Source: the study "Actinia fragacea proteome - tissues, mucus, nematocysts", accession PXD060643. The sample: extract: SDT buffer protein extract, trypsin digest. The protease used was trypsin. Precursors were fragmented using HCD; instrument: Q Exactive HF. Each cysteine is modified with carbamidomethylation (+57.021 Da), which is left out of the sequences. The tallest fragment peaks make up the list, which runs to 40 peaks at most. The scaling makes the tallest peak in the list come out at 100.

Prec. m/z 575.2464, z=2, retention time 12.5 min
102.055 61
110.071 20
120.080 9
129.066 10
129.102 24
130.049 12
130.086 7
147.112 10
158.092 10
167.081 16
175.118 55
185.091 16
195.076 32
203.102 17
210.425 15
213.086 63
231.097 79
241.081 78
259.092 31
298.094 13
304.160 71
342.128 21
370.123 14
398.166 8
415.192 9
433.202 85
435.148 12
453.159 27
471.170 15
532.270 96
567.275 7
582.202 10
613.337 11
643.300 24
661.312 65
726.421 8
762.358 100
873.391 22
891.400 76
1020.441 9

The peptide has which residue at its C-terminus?
R, arginine.

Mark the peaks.
a1 (102.055) | y1-17 (158.092) | y1 (175.118) | a2 (231.097) | b2-18 (241.081) | b2 (259.092) | y2 (304.160) | b3-18 (370.123) | y3-18 (415.192) | y3 (433.202) | b4-18 (471.170) | y4 (532.270) | y5-18 (643.300) | y5 (661.312) | y6 (762.358) | y7-18 (873.391) | y7 (891.400) | y8 (1020.441)

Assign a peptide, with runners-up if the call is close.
{"EEETEVEER": "99%"}

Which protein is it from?
Titin-like (LOC116304391, A0A6P8ISM0, Actinia tenebrosa), residues 475 to 483.